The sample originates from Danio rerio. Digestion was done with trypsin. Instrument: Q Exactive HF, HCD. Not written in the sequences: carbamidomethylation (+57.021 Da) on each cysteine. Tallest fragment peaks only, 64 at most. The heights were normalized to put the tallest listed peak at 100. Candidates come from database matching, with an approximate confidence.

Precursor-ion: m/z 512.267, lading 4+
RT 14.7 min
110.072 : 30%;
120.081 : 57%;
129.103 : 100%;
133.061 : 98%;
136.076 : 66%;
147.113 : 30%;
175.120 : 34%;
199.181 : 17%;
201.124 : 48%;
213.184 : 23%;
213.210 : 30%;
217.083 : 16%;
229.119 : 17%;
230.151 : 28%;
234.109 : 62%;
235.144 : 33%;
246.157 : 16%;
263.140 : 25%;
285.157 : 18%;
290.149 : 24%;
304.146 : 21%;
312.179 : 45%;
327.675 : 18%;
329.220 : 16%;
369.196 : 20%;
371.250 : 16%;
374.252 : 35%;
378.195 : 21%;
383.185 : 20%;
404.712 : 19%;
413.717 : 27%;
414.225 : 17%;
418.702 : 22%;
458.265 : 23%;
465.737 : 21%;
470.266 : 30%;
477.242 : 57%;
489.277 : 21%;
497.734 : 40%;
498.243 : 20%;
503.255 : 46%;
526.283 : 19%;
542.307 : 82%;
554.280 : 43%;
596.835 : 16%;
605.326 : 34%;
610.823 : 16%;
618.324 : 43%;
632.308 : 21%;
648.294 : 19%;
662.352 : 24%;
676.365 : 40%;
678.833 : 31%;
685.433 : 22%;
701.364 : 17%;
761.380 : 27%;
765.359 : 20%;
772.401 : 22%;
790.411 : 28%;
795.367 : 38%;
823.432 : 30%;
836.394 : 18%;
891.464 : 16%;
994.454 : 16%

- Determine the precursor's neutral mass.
  In daltons, 2045.039, from (m/z − 1.00728) × 4.

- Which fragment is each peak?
  y1+ +K = 147.113; y3+ +AR = 374.252; y4+ +D = 489.277; y5+ +E = 618.324; y6+ +M[Oxidation] = 765.359; y6++ = 383.185; y7+ +A = 836.394; y7++ = 418.702; y9++ +GT = 497.734; y10++ +L = 554.280; y11++ +L = 610.823; b4+ = 526.283; b5++ +Q = 327.675; b6++ +T = 378.195; b7++ +A = 413.717; b8++ +L = 470.266; y1-H2O+ = 129.103; y6-CH4SO+ = 701.364; y7-CH4SO+ = 772.401; y9-CH4SO++ = 465.737; b6-H2O++ = 369.196; b7-H2O++ = 404.712; b11-H2O++ = 596.835; imm(H) = 110.072

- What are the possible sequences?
  KLM[Oxidation]HQTALLGTAM[Oxidation]EDARK
P(correct): 0.99

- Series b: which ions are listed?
  b4, b5, b6, b7 and b8.

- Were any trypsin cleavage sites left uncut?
  No cut occurred after K1 and R17, so the count is 2.